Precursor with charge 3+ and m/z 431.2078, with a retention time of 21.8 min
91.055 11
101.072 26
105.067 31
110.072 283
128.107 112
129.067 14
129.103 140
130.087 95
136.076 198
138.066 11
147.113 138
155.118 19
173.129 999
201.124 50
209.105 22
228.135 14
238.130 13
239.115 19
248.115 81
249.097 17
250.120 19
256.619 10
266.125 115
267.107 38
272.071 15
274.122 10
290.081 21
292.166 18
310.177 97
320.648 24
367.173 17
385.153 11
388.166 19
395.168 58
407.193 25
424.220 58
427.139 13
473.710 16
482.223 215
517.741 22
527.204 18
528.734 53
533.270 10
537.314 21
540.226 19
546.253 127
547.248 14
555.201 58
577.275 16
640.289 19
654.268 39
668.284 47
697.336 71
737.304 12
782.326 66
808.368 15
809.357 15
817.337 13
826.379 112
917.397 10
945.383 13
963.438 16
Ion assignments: 101.072 internal GA-28, 110.072 imm(H), 129.067 internal GA, 129.103 y1-18, 130.087 y1-17, 136.076 imm(Y), 147.113 y1, 173.129 a2, 201.124 b2, 209.105 internal AH, 228.135 internal IN, 239.115 internal HE-28, 249.097 internal HE-18, 266.125 internal GAH, 267.107 internal HE, 272.071 internal EC[Carbamidomethyl]-18, 274.122 internal C[Carbamidomethyl]I, 290.081 internal EC[Carbamidomethyl], 292.166 y2-18, 310.177 y2, 388.166 internal C[Carbamidomethyl]IN, 395.168 internal GAHE, 407.193 y3-17, 424.220 y3, 427.139 internal HEC[Carbamidomethyl], 473.710 y7-17(2+), 482.223 y7(2+), 517.741 y8(2+), 540.226 internal HEC[Carbamidomethyl]I, 546.253 y9(2+), 577.275 b6-18, 697.336 y5, 737.304 b7-18, 808.368 y6-18, 809.357 y6-17, 826.379 y6, 963.438 y7
Possible peptides: {"SIGAHEC[Carbamidomethyl]INYK": "99%"}
Modifications: carbamidomethylation on C7
Formula: C55H86N16O18S
Theoretical neutral mass: 1290.6027 Da
Explained intensity: 81%
Cleavages seen: 8 of 10
Taxon: Gibberella zeae
Observed mass: 1290.602 Da
Order not shown by the fragments: S1-I2, C7-I8

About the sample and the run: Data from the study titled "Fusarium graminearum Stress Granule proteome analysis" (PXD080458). The sample is from Fusarium graminearum. Recorded for this sample: extract: stress granule-enriched fraction. Proteolysis: trypsin. The mass spectrometer was Q Exactive.